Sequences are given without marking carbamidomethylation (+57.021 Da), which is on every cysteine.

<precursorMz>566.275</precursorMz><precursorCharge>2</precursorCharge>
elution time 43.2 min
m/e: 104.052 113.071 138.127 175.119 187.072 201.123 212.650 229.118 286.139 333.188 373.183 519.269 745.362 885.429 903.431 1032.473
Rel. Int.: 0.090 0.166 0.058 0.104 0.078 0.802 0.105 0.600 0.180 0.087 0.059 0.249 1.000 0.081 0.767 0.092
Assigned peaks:
mz,ion
175.12,y1 +R
333.19,y3 +AS
519.27,y4 +W
745.36,y6 +PE
373.18,y6(2+)
903.43,y8 +GT
1032.47,y9 +E
229.12,b2 +VE
286.14,b3 +G
201.12,a2
187.07,int(EG)
Sequences that fit:
1) VEGTPEWASR	very strong
PTMs: none
Monoisotopic mass: 1130.5356 Da
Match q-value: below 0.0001
Neutral mass: 1130.535 Da
Order not fixed by the main ion series: P5-E6, A8-S9

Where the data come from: Organism(s): Microbacterium sp. Sample details: strain: Viu2A. The digestion used trypsin. Acquisition instrument: Q Exactive HF.